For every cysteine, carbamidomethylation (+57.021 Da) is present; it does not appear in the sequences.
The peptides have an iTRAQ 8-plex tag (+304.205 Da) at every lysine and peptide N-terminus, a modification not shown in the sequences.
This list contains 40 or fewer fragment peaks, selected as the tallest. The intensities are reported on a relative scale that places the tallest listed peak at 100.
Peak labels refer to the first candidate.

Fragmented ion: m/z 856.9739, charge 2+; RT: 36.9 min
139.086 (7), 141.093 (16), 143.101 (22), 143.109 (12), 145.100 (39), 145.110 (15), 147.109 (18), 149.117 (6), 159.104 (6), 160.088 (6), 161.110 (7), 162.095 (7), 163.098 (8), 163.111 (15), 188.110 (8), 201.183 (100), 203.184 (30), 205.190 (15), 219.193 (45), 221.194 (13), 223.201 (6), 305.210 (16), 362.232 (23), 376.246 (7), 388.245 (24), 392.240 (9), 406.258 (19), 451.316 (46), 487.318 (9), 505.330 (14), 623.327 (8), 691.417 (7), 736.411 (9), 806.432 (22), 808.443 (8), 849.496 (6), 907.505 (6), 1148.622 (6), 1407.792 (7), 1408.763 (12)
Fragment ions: 451.316 = y1; 806.432 = b4; 406.258 = b1; 305.210 = whole tag; 505.330 = b2; 487.318 = b2-H2O; 808.443 = y5; 691.417 = b3; 907.505 = y6
Candidates: {"TVWDVGGQDK": "99%"}
Molecular formula: C62[13C]14H121N19[15N]2O23; Monoisotopic mass: 1711.9355 Da; Intensity explained: 22%; Bond coverage: 6 of 9; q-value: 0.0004; Observed mass: 1711.933 Da; Order taken from the database: G6-D9

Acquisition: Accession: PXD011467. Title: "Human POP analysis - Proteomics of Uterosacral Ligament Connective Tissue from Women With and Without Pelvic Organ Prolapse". The sample derives from Homo sapiens. Conditions of this sample: material: uterosacral ligament connective tissue. Peptides were produced with trypsin as the protease. Spectra from Q Exactive.